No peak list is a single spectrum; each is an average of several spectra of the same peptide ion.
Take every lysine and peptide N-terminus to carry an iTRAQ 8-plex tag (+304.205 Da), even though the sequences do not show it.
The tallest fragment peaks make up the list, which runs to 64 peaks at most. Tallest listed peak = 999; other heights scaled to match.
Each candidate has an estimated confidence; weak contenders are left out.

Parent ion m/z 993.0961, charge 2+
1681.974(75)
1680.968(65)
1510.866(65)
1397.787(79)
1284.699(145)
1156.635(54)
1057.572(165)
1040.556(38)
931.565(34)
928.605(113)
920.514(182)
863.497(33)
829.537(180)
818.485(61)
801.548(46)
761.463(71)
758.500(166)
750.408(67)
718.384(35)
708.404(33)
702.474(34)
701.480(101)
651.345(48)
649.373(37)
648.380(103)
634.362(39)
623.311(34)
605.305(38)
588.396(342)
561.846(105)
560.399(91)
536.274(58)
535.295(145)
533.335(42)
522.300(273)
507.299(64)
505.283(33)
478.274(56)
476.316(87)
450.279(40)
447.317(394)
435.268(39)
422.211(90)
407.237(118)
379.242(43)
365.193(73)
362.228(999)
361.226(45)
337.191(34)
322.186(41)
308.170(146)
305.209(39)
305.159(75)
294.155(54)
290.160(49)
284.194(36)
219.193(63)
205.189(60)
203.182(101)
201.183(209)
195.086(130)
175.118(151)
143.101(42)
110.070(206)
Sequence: GILLGAVHGIVESLFR
How sure: firm, 99%
Molecular formula: C85[13C]7H153N24[15N]O23
Matched intensity: 73%
Bonds covered: 15 of 15
From protein: Ketol-acid reductoisomerase, chloroplastic (At3g58610, Q05758)
Residues: 315-330
Taxon: Arabidopsis thaliana
Peaks accounted for: imm(H) at 110.070, y1 at 175.118, int. HG at 195.086, int. LLG at 284.194, int. VHG at 294.155, y2-17 at 305.159, whole tag at 305.209, int. AVH at 308.170, y2 at 322.186, b1 at 362.228, int. GAVH at 365.193, int. VHGI at 407.237, y3 at 435.268, a2 at 447.317, y4 at 522.300, b8^2+ at 533.335, a3 at 560.399, b9^2+ at 561.846, b3 at 588.396, y5 at 651.345, b4 at 701.480, b4 iso1 at 702.474, y6 at 750.408, b5 at 758.500, a6 at 801.548, b6 at 829.537, y7 at 863.497, y8 at 920.514, b7 at 928.605, y9-17 at 1040.556, y9 at 1057.572, y10 at 1156.635, y12 at 1284.699, y13 at 1397.787, y14 at 1510.866

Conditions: Sampled organism(s): Arabidopsis thaliana. Fragment ions were generated by HCD.